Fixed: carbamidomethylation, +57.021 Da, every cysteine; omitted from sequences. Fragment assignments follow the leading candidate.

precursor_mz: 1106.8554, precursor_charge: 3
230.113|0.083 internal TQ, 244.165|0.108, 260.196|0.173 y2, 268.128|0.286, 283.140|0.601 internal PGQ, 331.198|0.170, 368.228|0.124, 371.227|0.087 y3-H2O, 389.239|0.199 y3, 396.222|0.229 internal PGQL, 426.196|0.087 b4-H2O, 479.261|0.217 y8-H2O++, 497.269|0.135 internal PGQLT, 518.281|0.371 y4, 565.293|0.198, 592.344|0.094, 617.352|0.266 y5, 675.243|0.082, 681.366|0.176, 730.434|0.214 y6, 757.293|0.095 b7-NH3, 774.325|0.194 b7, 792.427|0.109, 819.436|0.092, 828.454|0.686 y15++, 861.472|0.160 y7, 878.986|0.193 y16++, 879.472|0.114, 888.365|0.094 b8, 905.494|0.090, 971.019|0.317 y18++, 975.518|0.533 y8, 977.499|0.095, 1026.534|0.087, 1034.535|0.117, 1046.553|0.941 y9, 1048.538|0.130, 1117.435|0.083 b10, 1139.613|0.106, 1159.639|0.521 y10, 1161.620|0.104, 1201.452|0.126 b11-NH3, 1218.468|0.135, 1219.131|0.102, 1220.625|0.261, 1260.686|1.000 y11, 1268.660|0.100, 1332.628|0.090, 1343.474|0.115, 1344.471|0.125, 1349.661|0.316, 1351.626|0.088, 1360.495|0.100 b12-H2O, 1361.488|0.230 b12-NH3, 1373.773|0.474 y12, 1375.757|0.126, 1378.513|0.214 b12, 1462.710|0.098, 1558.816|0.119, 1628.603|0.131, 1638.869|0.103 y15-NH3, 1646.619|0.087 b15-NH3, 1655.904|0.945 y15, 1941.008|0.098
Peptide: VDTQSNENNDTCPSTPGQLTLANMLVEELK
Confidence: 99%
Molecular formula: C136H224N38O54S2
Calculated mass: 3317.5392 Da
Error: +1.6 ppm
Matched intensity: 70%
Bonds covered: 17 of 29
Source protein: Peptidase T (pepT, A0ABM5M2F4)
Residues: 15-44
Precursor neutral mass: 3317.544 Da
Order not shown by the fragments: V1-E7, N9-D10, T11-C12, P13-S14, P16-Q18, L29-K30

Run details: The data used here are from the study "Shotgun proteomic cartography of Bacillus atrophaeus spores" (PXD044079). The sample was prepared from Bacillus atrophaeus ATCC 9372. Recorded for this sample: strain: ATCC 9372; material: spores; extract: SDS-PAGE single band, trypsin digest. Enzymatic digestion was performed using trypsin. Instrument | Q Exactive HF.